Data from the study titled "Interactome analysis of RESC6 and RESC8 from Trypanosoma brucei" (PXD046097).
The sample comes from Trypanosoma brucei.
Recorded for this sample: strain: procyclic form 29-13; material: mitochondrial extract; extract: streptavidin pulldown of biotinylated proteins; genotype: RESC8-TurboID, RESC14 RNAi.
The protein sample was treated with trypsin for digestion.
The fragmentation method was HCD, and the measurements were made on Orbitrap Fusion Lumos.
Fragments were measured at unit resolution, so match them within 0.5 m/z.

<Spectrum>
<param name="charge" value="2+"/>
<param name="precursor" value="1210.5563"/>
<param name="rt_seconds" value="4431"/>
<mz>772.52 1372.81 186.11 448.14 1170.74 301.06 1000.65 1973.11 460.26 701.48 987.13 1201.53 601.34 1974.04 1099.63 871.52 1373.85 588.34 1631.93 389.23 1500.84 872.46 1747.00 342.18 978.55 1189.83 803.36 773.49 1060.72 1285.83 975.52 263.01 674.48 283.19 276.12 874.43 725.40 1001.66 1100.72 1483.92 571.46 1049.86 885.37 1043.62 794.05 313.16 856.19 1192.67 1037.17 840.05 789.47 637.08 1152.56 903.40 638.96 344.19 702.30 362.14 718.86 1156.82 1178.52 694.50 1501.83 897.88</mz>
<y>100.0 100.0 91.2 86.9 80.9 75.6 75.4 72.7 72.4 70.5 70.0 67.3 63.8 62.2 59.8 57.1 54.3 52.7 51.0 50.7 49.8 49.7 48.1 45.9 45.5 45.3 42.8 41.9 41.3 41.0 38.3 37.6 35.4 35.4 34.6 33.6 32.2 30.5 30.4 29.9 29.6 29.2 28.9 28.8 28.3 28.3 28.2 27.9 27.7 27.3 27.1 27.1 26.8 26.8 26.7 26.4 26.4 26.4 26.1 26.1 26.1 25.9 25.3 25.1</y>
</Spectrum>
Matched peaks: 276.12 [y(2) +EK], 389.23 [y(3) +L], 460.26 [y(4) +A], 588.34 [y(5) +Q], 701.48 [y(6) +L], 772.52 [y(7) +A], 871.52 [y(8) +V], 1000.65 [y(9) +E], 1099.63 [y(10) +V], 1170.74 [y(11) +A], 1285.83 [y(12) +D], 1372.81 [y(13) +S], 1500.84 [y(14) +Q], 1631.93 [y(15) +M], 1747.00 [y(16) +D], 1973.11 [y(18) +PE], 987.13 [y(18)^2], 1060.72 [y(19)^2 +M[Oxidation]], 186.11 [b(2) +NA], 301.06 [b(3) +D], 448.14 [b(4) +M[Oxidation]], 674.48 [b(6) +PE], 789.47 [b(7) +D], 571.46 [y(5)-NH3], 1152.56 [y(11)-H2O], 1483.92 [y(14)-NH3], 283.19 [b(3)-H2O], 903.40 [b(8)-NH3], 1201.53 [prec-H2O^2], 702.30 [y(6) isotope], 773.49 [y(7) isotope], 1001.66 [y(9) isotope], 1100.72 [y(10) isotope], 1373.85 [y(13) isotope], 1501.83 [y(14) isotope], 1974.04 [y(18) isotope]
Putative IDs:
  NADM[Oxidation]PEDMQSDAVEVALQALEK | 0.99
Modified residues: oxidation on M4
Theoretical neutral mass: 2419.0883 Da
Error: +4.0 ppm
Share of listed intensity explained: 68%
Bonds covered: 18 of 21
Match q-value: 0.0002
Protein: Dynein light chain (Tb11.0845, Q4FKD8)
Location: 11-32
Species: Trypanosoma brucei
Measured neutral mass: 2419.098 Da